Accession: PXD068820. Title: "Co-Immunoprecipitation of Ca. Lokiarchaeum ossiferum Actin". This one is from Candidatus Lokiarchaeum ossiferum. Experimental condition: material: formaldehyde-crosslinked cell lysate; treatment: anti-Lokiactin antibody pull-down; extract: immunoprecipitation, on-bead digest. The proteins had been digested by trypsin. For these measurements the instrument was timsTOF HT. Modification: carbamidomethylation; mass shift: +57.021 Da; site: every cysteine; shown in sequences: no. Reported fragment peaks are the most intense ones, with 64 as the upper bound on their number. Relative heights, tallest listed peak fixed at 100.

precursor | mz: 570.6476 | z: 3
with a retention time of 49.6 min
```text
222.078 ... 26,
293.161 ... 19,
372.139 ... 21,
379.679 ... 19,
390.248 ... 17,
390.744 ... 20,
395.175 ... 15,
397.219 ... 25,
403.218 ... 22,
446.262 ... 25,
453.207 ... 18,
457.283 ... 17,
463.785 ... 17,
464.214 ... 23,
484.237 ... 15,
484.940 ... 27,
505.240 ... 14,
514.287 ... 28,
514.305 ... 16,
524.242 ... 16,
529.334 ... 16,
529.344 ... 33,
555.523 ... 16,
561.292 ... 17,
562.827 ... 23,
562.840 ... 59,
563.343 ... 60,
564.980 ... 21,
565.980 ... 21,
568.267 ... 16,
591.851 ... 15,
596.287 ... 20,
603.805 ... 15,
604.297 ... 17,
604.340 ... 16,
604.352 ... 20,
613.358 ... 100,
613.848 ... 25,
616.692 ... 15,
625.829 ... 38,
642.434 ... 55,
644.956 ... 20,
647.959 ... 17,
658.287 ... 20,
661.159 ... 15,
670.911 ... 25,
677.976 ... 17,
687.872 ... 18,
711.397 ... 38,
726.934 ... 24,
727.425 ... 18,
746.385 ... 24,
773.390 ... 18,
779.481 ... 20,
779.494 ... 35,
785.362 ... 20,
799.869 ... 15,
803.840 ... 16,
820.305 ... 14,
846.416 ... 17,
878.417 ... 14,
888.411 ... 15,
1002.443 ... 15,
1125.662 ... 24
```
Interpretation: EQNITPTFHLLAAVR
ID confidence: 0.99
Next best: none in contention
PTMs: none
Formula: C77H124N22O22
Precursor mass error: -3.0 ppm
Explained intensity: 26%
Backbone bonds with an ion: 8 of 14
Source protein: SDR family oxidoreductase (NEF87_002424, A0ABY6HUL1)
Protein positions: 141-155
Measured neutral mass: 1708.921 Da
Peak assignments:
y11++	613.358
y6	642.434
y7	779.494
y5	529.344
y13++	726.934
y10++	562.827
prec-NH3+++	564.980
y11-H2O++	604.352
y7++	390.248
y8++	463.785
y9++	514.305
b5-H2O	568.267